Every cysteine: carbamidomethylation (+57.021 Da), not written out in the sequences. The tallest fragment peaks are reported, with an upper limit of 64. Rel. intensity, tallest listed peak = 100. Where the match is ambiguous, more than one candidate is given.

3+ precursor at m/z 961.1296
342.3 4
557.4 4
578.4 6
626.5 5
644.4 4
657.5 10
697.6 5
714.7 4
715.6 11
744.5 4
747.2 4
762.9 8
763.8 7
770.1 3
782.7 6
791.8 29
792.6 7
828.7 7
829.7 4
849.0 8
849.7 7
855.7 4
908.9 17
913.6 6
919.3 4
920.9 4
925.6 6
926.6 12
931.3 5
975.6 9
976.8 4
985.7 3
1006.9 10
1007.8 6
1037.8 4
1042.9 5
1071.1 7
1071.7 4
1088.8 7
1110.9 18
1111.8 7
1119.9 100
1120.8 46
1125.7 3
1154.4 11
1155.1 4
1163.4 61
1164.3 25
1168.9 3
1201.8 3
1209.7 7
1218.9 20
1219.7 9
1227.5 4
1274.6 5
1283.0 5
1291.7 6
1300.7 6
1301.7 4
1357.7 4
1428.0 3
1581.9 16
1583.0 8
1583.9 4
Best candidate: IGEEQSPEDAEDGPPELLFIHGGHTAK(+8.01) [99%]
Share of listed intensity explained: 58%
Bonds covered: 18 of 26
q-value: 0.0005
Taxon: Mus musculus
Precursor neutral mass: 2880.367 Da
Order not shown by the fragments: I1-E3, E4-Q5, P15-E16, H24-K27
Fragment assignments: 578.4 [y6]; 715.6 [y7]; 828.7 [y8]; 975.6 [y9]; 1088.8 [y10]; 1201.8 [y11]; 1428.0 [y13]; 1581.9 [y15]; 791.8 [y15²⁺]; 849.0 [y16²⁺]; 913.6 [y17²⁺]; 1006.9 [y19²⁺]; 1071.1 [y20²⁺]; 1119.9 [y21²⁺]; 1163.4 [y22²⁺]; 1291.7 [y24²⁺]; 557.4 [b5]; 644.4 [b6]; 985.7 [b9]; 1300.7 [b12]; 1357.7 [b13]; 1209.7 [b23²⁺]; 697.6 [y7-H2O]; 1110.9 [y21-H2O²⁺]; 1154.4 [y22-H2O²⁺]; 626.5 [b6-H2O]; 829.7 [y8 iso1]; 976.8 [y9 iso1]; 1301.7 [b12 iso1]; 1583.0 [y15 iso1]

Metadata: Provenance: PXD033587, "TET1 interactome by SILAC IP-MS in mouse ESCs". Taxon: Mus musculus. Recorded for this sample: material: embryonic stem cells; silac mix: empty vector IP (light) vs Tet1 FLAG IP (heavy). The digestion used trypsin. Instrument = LTQ Orbitrap Velos; fragmentation = CID. Low-resolution MS/MS; allow 0.5 m/z on fragment masses.